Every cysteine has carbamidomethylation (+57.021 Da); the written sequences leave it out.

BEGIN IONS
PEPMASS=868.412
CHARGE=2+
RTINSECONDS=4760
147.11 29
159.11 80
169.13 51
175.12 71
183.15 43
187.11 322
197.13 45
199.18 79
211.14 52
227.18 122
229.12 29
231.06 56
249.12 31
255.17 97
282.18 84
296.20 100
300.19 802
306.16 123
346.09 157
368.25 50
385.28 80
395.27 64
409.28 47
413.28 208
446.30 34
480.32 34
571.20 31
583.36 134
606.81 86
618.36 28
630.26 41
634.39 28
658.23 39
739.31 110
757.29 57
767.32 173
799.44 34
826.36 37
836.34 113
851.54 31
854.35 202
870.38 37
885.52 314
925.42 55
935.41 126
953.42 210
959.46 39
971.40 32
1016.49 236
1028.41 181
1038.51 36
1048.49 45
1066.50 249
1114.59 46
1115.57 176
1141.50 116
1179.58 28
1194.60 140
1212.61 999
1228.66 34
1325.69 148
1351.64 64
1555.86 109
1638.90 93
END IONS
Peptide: DDDYLNDPAVQTITR
Posterior probability: 0.90
Other possibilities: none close
Calculated monoisotopic mass: 1734.8061 Da; Cleavages seen: 6 of 14; Measured neutral mass: 1734.809 Da; Stretches of unproven order: Y4-L5, N6-D7, P8-V10, Q11-T14
Labelled peaks: 175.12 -> y1; 618.36 -> y5; 885.52 -> y8; 1114.59 -> y10; 231.06 -> b2; 346.09 -> b3

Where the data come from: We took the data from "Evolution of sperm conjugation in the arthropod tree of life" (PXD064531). Experimental condition: organism: Cuerna striata; material: spermatostyles (pooled from several males); extract: SDS-PAGE gel slice, in-gel tryptic digest; fraction: gel slice 4. For digestion, trypsin was used. Data were collected on Orbitrap Fusion Lumos.